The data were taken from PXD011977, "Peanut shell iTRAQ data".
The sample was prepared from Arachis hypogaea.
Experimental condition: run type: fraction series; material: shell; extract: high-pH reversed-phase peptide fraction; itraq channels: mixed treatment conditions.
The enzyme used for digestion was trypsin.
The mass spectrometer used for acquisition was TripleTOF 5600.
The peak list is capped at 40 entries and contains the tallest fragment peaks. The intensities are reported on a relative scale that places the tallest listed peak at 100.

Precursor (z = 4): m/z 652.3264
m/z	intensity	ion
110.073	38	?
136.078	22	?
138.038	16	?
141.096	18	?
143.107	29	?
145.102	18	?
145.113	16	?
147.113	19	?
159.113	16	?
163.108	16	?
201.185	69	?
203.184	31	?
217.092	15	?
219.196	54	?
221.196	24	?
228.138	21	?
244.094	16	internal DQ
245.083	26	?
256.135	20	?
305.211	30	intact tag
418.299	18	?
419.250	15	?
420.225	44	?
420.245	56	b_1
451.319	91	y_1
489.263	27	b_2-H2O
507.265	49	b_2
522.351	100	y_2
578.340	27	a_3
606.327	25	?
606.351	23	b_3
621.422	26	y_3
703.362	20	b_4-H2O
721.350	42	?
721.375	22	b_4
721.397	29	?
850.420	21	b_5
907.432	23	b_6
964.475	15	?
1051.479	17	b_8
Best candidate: [iTRAQ8plex]-DSVDEGGSSDQNITEFVAK[iTRAQ8plex], 99%
Chemical formula: C96[13C]14H176N28[15N]2O42
Share of listed intensity explained: 46%
Bonds covered: 10 of 18
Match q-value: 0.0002
Measured neutral mass: 2605.276 Da